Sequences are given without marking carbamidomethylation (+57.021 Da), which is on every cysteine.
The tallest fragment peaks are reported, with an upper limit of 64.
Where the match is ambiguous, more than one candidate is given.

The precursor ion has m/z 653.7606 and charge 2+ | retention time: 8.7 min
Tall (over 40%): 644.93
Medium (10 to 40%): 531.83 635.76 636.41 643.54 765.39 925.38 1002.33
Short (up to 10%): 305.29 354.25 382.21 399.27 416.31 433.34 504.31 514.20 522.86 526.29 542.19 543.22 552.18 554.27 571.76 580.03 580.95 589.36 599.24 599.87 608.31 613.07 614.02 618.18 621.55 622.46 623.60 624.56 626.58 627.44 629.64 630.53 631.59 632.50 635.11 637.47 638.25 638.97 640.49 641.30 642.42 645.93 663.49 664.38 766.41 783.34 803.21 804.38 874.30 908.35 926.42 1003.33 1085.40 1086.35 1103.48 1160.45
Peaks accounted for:
m/z 305.29: y3 +TGK
m/z 433.34: y4 +Q
m/z 504.31: y5 +A
m/z 664.38: y6 +C
m/z 765.39: y7 +T
m/z 925.38: y8 +C
m/z 531.83: y9(2+) +H
m/z 589.36: y10(2+) +D
m/z 382.21: b3 +(+42.01)-SDH
m/z 542.19: b4 +C
m/z 803.21: b6 +TC
m/z 874.30: b7 +A
m/z 1002.33: b8 +Q
m/z 1103.48: b9 +T
m/z 416.31: y4-NH3
m/z 908.35: y8-NH3
m/z 1085.40: b9-H2O
m/z 354.25: a3
m/z 514.20: a4
m/z 644.93: precursor-H2O(2+)
m/z 543.22: b4 M+1
m/z 766.41: y7 M+1
m/z 804.38: b6 M+1
m/z 926.42: y8 M+1
m/z 1003.33: b8 M+1
Matches:
- (+42.01)-SDHCTCAQTGK: very high, 99%
PTMs: acetylation on the N-terminus
Formula: C49H79N17O21S2
Mass error: -0.9 ppm
Share of listed intensity explained: 58%
Backbone bonds with an ion: 9 of 10
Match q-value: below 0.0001
Precursor neutral mass: 1305.507 Da

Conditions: Sample: Magallana gigas. Sample conditions: material: gill mitochondria; extract: phosphoprotein-enriched mitochondrial proteins. enzyme=trypsin. Fragmentation type: CID. Fragment m/z values are accurate only to about 0.5.